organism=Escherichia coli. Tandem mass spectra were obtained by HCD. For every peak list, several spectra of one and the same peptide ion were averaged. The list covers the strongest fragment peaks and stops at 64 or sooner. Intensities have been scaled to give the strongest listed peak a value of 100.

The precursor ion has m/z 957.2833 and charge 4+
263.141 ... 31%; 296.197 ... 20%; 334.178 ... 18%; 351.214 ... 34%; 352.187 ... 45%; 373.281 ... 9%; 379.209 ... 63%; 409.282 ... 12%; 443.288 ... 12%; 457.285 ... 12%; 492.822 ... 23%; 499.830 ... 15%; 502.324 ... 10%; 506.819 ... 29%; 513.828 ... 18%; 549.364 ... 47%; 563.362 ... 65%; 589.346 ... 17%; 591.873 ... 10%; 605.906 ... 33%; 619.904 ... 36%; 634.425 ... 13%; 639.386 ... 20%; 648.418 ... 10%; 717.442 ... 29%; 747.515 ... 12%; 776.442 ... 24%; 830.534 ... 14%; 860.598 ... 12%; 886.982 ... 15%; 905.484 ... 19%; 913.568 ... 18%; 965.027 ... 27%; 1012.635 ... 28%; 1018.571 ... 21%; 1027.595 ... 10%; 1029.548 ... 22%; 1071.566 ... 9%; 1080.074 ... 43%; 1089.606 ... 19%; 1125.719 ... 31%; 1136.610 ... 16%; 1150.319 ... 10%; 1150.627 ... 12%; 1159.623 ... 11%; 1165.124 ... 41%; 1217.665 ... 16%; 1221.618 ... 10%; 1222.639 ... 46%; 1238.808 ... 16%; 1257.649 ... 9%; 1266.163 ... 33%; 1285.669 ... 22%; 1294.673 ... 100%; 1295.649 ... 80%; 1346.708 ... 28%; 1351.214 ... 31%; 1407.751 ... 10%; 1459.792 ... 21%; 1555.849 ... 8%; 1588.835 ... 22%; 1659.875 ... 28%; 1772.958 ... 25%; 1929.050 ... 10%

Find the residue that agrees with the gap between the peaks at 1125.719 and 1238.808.
The gap equals 113.089 and corresponds to leucine or isoleucine (L/I), which has a residue mass of 113.084.

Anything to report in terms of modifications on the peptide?
Yes, this peptide carries deamidation on N15.

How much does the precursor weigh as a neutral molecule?
3825.104 Da, from (m/z − 1.00728) × 4.

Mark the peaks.
373.281 [y3+], 502.324 [y4+], 639.386 [y5+], 776.442 [y6+], 905.484 [y7+], 1018.571 [y8+], 1089.606 [y9+], 1217.665 [y10+], 1346.708 [y11+], 1459.792 [y12+], 1588.835 [y13+], 1659.875 [y14+], 1772.958 [y15+], 886.982 [y15++], 1929.050 [y17+], 965.027 [y17++], 1029.548 [y18++], 1080.074 [y19++], 1136.610 [y20++], 1165.124 [y21++], 1222.639 [y22++], 1266.163 [y23++], 1294.673 [y24++], 1351.214 [y25++], 1407.751 [y26++], 379.209 [b4+], 589.346 [b6+], 717.442 [b7+], 913.568 [b9+], 457.285 [b9++], 1012.635 [b10+], 506.819 [b10++], 1125.719 [b11+], 563.362 [b11++], 1238.808 [b12+], 619.904 [b12++], 648.418 [b13++], 1027.595 [b21++], 1257.649 [y23-NH3++], 1285.669 [y24-H2O++], 351.214 [a4+], 296.197 [int PVV], 409.282 [int PVVL], 634.425 [int PLKPVV]

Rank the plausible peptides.
1. GLAHPLKPVVLLGSN(+0.98)GLTEGVLAEIEQALEHHELIK (secure)

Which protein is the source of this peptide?
RNA-binding protein YhbY (yhbY, P0AGK4), residues 13 to 48.

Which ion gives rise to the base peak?
You are looking at y24++ at m/z 1294.673, which corresponds to the last 24 residues (GSNGLTEGVLAEIEQALEHHELIK), charge 2+.

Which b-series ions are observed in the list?
b4, b6, b7, b9, b10, b11, b12, b13 and b21.

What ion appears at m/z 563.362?
Identity of m/z 563.362: b11++ - the first 11 residues (GLAHPLKPVVL), charge 2+.